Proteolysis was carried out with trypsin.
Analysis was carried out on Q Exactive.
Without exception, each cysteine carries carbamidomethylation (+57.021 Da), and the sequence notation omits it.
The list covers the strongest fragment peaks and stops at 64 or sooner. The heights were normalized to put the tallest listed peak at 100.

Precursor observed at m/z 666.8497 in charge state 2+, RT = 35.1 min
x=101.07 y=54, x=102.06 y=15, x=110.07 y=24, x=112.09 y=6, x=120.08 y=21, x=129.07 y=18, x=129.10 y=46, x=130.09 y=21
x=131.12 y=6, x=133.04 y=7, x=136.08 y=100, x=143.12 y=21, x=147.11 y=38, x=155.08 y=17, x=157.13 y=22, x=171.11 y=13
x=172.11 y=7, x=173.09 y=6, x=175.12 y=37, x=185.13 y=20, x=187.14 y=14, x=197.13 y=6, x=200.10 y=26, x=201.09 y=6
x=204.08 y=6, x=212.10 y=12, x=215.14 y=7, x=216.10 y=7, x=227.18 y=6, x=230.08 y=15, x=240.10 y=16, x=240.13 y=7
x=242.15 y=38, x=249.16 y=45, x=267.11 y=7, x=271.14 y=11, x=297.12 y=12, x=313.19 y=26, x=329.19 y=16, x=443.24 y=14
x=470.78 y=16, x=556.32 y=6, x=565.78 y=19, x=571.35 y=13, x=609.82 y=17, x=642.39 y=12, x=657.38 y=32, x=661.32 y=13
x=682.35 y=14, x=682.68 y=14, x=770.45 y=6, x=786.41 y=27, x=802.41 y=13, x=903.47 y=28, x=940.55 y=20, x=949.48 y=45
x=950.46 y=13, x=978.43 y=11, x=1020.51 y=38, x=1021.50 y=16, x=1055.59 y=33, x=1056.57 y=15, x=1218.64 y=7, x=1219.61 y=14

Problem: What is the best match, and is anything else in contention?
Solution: IAQAYETLNGPR, secure

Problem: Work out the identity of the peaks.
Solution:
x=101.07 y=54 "immonium Q", x=102.06 y=15 "immonium E", x=110.07 y=24 "?", x=112.09 y=6 "immonium R-NH3", x=120.08 y=21 "?", x=129.07 y=18 "?", x=129.10 y=46 "?", x=130.09 y=21 "?"
x=131.12 y=6 "?", x=133.04 y=7 "?", x=136.08 y=100 "immonium Y", x=143.12 y=21 "?", x=147.11 y=38 "?", x=155.08 y=17 "?", x=157.13 y=22 "a2", x=171.11 y=13 "?"
x=172.11 y=7 "?", x=173.09 y=6 "?", x=175.12 y=37 "y1", x=185.13 y=20 "b2", x=187.14 y=14 "?", x=197.13 y=6 "?", x=200.10 y=26 "?", x=201.09 y=6 "?"
x=204.08 y=6 "?", x=212.10 y=12 "?", x=215.14 y=7 "?", x=216.10 y=7 "?", x=227.18 y=6 "?", x=230.08 y=15 "?", x=240.10 y=16 "?", x=240.13 y=7 "?"
x=242.15 y=38 "?", x=249.16 y=45 "?", x=267.11 y=7 "?", x=271.14 y=11 "internal-AQA", x=297.12 y=12 "?", x=313.19 y=26 "b3", x=329.19 y=16 "y3", x=443.24 y=14 "y4"
x=470.78 y=16 "?", x=556.32 y=6 "y5", x=565.78 y=19 "y10-H2O++", x=571.35 y=13 "?", x=609.82 y=17 "?", x=642.39 y=12 "?", x=657.38 y=32 "y6", x=661.32 y=13 "?"
x=682.35 y=14 "?", x=682.68 y=14 "?", x=770.45 y=6 "?", x=786.41 y=27 "y7", x=802.41 y=13 "?", x=903.47 y=28 "?", x=940.55 y=20 "?", x=949.48 y=45 "y8"
x=950.46 y=13 "?", x=978.43 y=11 "?", x=1020.51 y=38 "y9", x=1021.50 y=16 "?", x=1055.59 y=33 "?", x=1056.57 y=15 "?", x=1218.64 y=7 "?", x=1219.61 y=14 "y11"